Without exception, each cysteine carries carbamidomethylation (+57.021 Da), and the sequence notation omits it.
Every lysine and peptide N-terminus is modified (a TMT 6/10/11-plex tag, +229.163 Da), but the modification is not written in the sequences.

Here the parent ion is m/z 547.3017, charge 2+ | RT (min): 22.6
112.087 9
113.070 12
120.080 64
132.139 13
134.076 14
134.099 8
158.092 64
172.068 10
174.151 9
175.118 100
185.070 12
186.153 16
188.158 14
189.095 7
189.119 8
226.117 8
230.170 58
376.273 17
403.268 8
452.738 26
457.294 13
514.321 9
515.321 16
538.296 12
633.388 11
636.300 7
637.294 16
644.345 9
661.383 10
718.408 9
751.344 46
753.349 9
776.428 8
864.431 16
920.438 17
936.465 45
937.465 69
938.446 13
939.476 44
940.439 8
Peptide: LGGGFGGGSR
Assignment confidence: 99%
Elemental formula: C44[13C]4H77N14[15N]O14; Error: +0.9 ppm; Explained intensity: 49%; Bonds covered: 6 of 9; Observed mass: 1092.589 Da; Residues the ladder does not order: G7-S9
Peak identities: 112.087 = imm R-NH3; 120.080 = imm F; 158.092 = y1-NH3; 175.118 = y1; 230.170 = whole tag; 457.294 = b3; 514.321 = b4; 538.296 = parent-H2O++; 633.388 = a5; 637.294 = y7; 661.383 = b5; 718.408 = b6; 751.344 = y9

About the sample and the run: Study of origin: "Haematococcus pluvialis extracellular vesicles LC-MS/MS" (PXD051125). Conditions of this sample: organism: Haematococcus pluvialis; material: extracellular vesicles from culture medium; treatment: high light (350 µmol/m2/s) and sodium acetate (45 mM) stress; extract: exosome protein extraction kit, tryptic peptides; method: TMT labelling, HPLC fractionation, LC-MS/MS. Enzyme used for proteolysis: trypsin.